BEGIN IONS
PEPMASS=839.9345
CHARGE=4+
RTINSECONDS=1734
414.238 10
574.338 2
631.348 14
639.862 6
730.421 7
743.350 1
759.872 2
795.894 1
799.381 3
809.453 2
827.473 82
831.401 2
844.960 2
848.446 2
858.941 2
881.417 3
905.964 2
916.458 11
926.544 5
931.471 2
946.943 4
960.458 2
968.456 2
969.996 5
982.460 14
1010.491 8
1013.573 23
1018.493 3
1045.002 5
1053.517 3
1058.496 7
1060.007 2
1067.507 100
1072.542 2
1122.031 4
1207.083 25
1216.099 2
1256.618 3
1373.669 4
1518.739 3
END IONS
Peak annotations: y(6)+ 574.338; y(7)+ 631.348; y(8)+ 730.421; y(9)+ 827.473; y(9)++ 414.238; y(10)+ 926.544; y(11)+ 1013.573; b(15)+ 1518.739; b(15)++ 759.872; b(17)++ 858.941; b(18)++ 916.458; b(20)++ 1010.491; b(21)++ 1067.507; b(24)++ 1216.099; y(9)-H2O+ 809.453; b(8)-H2O+ 743.350; b(21)-H2O++ 1058.496; b(24)-H2O++ 1207.083; b(25)-H2O++ 1256.618
Peptide call: AVAMSATEGLKRGMDVVDMGNPLSVPVGGATLGR (confidence 0.90)
Elemental formula: C141H242N42O46S3; Theoretical neutral mass: 3355.7051 Da; Stretches of unproven order: A1-D15, M19-G20, P22-L23, G29-R34

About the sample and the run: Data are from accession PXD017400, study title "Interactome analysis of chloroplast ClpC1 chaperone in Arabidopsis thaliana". Species of origin: Arabidopsis thaliana. Conditions of this sample: material: rosette leaf, StrepTactin affinity eluate. Digestion protease: trypsin. The instrument was Q Exactive.